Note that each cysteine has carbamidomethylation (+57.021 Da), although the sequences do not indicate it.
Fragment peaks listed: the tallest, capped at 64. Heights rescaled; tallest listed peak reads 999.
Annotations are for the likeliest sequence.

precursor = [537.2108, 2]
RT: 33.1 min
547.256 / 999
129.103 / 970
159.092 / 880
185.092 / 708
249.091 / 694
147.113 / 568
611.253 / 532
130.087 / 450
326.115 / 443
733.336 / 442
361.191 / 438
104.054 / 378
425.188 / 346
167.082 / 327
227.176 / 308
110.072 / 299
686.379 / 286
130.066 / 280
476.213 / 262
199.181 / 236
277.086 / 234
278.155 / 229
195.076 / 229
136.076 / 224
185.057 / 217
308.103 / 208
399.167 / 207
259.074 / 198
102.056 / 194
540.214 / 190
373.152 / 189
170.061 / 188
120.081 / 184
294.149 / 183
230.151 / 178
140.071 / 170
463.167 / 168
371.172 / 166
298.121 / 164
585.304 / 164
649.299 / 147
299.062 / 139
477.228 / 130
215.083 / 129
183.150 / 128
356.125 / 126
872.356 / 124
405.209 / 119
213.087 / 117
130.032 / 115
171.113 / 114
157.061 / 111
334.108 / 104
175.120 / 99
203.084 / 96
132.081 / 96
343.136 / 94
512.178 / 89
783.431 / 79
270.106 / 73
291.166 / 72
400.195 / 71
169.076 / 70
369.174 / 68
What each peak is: y1 147.113, y2 294.149, y3 425.188, y4 540.214, y5 611.253, y6^2 399.167, b2 277.086, b3 463.167, y1-H2O 129.103, y1-NH3 130.087, y2-CH4SO 230.151, y3-CH4SO 361.191, y5-CH4SO 547.256, y6-CH4SO 733.336, b2-CH4SO 213.087, b2-H2O 259.074, a2 249.091, int. WAD 373.152, immonium E 102.056, immonium M 104.054, immonium W 159.092
Ranked matches:
1) M(+15.99)EWADMM(+15.99)K (50%)
2) M(+15.99)EWADM(+15.99)MK (50%)
Same sequence; the site is what is uncertain.
Protein: Chaperonin GroEL (groEL, A0AA87TFM2) | Position in protein: 483-490 | Precursor neutral mass: 1072.407 Da

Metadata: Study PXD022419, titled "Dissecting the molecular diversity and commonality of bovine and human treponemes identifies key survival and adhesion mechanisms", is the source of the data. Conditions of this sample: material: cell pellet. Protease for the digest: trypsin. Spectra were acquired on Q Exactive.